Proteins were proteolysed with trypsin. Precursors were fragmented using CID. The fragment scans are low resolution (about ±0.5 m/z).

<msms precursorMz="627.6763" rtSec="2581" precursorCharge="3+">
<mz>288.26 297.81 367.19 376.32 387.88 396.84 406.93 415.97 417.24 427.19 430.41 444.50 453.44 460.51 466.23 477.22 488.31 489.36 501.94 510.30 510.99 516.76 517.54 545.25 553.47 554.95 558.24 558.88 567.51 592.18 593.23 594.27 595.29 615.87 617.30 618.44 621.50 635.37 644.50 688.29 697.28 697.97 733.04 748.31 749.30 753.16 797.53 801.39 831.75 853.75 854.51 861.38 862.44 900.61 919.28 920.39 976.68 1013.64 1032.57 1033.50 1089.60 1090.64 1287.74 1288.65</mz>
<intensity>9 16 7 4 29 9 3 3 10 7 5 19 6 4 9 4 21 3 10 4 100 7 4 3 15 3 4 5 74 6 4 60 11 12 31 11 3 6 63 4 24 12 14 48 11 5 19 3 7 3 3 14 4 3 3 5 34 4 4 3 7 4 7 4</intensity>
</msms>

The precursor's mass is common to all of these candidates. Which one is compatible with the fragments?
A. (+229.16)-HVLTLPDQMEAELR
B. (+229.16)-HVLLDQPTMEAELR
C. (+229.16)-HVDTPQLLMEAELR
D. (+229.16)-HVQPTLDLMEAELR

(D)

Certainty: firm, 99%
Identified fragments:
288.26,y2
297.81,b3^2
367.19,b1
387.88,b5-H2O^2
396.84,b5^2
417.24,y3
466.23,b2
488.31,y4
489.36,y4 isotope
501.94,b7-H2O^2
510.99,b7^2
545.25,y9^2
558.24,b8-H2O^2
567.51,b8^2
594.27,b3
595.29,b3 isotope
617.30,y5
618.44,y5 isotope
644.50,y11^2
688.29,b10-H2O^2
697.28,b10^2
733.04,b11^2
748.31,y6
749.30,y6 isotope
797.53,b12^2
861.38,y7
862.44,y7 isotope
1089.60,y9
1090.64,y9 isotope
1287.74,y11
1288.65,y11 isotope